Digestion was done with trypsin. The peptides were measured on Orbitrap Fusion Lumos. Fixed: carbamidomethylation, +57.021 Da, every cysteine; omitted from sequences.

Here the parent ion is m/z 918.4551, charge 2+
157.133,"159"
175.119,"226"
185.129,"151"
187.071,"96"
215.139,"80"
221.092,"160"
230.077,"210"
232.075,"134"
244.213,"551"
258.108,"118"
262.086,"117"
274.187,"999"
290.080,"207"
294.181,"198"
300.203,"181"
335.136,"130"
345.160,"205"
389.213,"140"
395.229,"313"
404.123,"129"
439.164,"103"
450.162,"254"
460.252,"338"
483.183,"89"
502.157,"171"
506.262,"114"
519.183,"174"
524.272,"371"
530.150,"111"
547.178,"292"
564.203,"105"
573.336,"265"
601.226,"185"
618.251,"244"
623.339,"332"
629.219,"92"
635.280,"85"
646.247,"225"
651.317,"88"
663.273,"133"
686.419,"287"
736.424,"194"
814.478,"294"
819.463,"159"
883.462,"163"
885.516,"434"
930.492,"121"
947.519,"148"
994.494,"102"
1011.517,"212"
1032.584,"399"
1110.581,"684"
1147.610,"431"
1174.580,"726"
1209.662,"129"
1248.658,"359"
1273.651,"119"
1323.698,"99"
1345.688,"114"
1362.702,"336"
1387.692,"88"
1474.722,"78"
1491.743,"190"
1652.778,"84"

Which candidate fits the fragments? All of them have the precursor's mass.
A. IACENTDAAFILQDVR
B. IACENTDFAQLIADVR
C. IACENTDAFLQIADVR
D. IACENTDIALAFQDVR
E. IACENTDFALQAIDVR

IACENTDFAQLIADVR, candidate B. The number of matched b and y ions is 10 for A, 15 for B, 13 for C, 11 for D and 13 for E.

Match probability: 99%
Interpreted peaks:
  157.13 a2
  175.12 y1
  185.13 b2
  274.19 y2
  345.16 b3
  389.21 y3
  404.12 internal-CEN
  460.25 y4
  573.34 y5
  686.42 y6
  814.48 y7
  885.52 y8
  1032.58 y9
  1147.61 y10
  1248.66 y11
  1362.70 y12
  1474.72 y13-17
  1491.74 y13
Probable second peptide in the scan: YGNDNVYQM(ox)IVETFK (2+), giving b2 221.09, y2 294.18, b3 335.14, y3 395.23, b4 450.16, y4 524.27, b5 564.20, y5 623.34, b6 663.27, y6 736.42, y7 883.46, y8 1011.52, y9 1174.58, y10 1273.65, y11 1387.69